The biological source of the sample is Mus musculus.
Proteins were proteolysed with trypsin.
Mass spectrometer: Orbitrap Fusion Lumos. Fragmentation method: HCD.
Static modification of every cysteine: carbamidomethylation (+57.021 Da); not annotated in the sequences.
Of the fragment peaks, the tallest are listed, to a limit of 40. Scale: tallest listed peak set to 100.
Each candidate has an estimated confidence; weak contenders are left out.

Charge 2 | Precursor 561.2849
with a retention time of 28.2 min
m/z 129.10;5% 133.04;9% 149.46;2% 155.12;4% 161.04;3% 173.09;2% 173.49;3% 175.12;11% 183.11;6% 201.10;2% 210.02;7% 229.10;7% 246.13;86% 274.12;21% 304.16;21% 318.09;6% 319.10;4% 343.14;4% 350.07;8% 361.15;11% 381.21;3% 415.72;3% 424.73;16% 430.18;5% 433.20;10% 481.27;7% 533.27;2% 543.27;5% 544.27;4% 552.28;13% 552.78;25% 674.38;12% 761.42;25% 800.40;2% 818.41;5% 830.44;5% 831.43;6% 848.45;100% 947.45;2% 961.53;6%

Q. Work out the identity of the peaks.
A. 175.12 y_1+ +R; 304.16 y_2+ +E; 433.20 y_3+ +E; 674.38 y_5+ +LK; 761.42 y_6+ +S; 381.21 y_6++; 848.45 y_7+ +S; 424.73 y_7++; 961.53 y_8+ +L; 481.27 y_8++; 274.12 b_2+ +CL; 361.15 b_3+ +S; 818.41 b_7+; 947.45 b_8+ +E; 544.27 y_4-NH3+; 830.44 y_7-H2O+; 415.72 y_7-H2O++; 343.14 b_3-H2O+; 430.18 b_4-H2O+; 800.40 b_7-H2O+; 133.04 a_1+; 246.13 a_2+; 552.28 parent-H2O++; 552.78 parent-NH3++

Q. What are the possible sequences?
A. CLSSLKEER
Confidence: confident, 99%
Other candidates: none found

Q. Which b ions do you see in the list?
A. b2, b3, b7 and b8.